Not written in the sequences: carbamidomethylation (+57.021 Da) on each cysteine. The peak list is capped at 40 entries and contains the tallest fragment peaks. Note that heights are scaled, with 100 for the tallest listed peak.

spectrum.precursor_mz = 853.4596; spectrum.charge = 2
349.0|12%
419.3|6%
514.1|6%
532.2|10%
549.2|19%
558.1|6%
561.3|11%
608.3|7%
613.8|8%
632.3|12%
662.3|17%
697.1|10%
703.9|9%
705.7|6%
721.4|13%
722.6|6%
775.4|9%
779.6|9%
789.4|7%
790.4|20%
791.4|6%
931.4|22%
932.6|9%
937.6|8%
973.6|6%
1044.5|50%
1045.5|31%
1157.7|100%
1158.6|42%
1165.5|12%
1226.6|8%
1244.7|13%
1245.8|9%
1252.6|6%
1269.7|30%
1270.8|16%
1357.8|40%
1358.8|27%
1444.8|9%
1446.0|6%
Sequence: YSSVPVRAAIISISNE
Match confidence: secure
Chemical formula: C75H124N20O25
Bonds covered: 8 of 15
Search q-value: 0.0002
Protein's organism: Schizosaccharomyces pombe
Order not fixed by the main ion series: Y1-V4, P5-R7, N15-E16
Fragment matches: 349.0 -> y3, 419.3 -> b4-18, 532.2 -> y5-17, 549.2 -> y5, 662.3 -> y6, 775.4 -> y7, 789.4 -> b7, 931.4 -> b9, 932.6 -> b9 M+1, 1044.5 -> b10, 1045.5 -> b10 M+1, 1157.7 -> b11, 1158.6 -> b11 M+1, 1226.6 -> b12-18, 1244.7 -> b12, 1245.8 -> b12 M+1, 1252.6 -> y12-17, 1269.7 -> y12, 1270.8 -> y12 M+1, 1357.8 -> b13, 1358.8 -> b13 M+1, 1444.8 -> b14, 1446.0 -> b14 M+1

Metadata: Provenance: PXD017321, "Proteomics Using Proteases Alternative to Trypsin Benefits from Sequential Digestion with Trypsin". The sample is from Schizosaccharomyces pombe OY26. The sample: strain: oy26; material: whole cell lysate; extract: in-gel digest with GluC. Digestion enzyme: Glu-C. Acquired on LTQ Orbitrap Elite with CID. Fragment tolerance: 0.5 m/z.